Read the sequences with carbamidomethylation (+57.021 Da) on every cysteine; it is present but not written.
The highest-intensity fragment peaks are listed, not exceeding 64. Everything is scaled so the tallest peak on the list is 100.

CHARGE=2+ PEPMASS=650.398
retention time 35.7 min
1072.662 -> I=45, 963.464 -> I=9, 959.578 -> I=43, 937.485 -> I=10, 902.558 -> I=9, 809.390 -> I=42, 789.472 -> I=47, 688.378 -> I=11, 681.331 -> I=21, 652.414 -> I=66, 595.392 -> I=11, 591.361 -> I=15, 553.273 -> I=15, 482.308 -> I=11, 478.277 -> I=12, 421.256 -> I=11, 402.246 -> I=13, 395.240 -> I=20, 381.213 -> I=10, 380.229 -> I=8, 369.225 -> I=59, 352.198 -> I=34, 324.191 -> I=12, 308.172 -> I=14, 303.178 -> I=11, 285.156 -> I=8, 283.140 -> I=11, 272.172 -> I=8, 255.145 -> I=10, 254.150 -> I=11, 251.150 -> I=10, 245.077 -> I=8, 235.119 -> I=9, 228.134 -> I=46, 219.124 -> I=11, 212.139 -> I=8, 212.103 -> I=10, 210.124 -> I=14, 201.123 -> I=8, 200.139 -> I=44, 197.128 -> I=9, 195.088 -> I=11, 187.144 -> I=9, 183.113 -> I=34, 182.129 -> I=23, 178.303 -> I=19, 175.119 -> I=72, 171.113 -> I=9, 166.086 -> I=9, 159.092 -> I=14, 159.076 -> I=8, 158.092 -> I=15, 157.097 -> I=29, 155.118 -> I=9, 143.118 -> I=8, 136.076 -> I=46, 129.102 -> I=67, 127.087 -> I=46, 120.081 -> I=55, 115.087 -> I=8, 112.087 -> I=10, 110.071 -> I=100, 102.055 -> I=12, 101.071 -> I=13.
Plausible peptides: {"QVLGLHGLIPPR": "99%"}
Explained intensity: 55%; Cleavages seen: 10 of 11; Species: Scylla paramamosain
Labelled peaks: 175.119 [y1]; 272.172 [y2]; 369.225 [y3]; 482.308 [y4]; 595.392 [y5]; 652.414 [y6]; 789.472 [y7]; 395.240 [y7++]; 902.558 [y8]; 959.578 [y9]; 1072.662 [y10]; 228.134 [b2]; 158.092 [y1-NH3]; 255.145 [y2-NH3]; 352.198 [y3-NH3]; 210.124 [b2-H2O]; 324.191 [b3-NH3]; 380.229 [b4-H2O]; 381.213 [b4-NH3]; 688.378 [b7-NH3]; 101.071 [a1]; 200.139 [a2]; 143.118 [internal LG-CO]; 171.113 [internal LG]; 195.088 [internal HG]; 251.150 [internal LH]; 308.172 [internal GLH]; 421.256 [internal LGLH]; 110.071 [imm(H)]; 112.087 [imm(R-NH3)]

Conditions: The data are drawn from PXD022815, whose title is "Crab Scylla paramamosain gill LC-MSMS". The material is from Scylla paramamosain. Protease for the digest: trypsin. Setup: Orbitrap Fusion Lumos, HCD.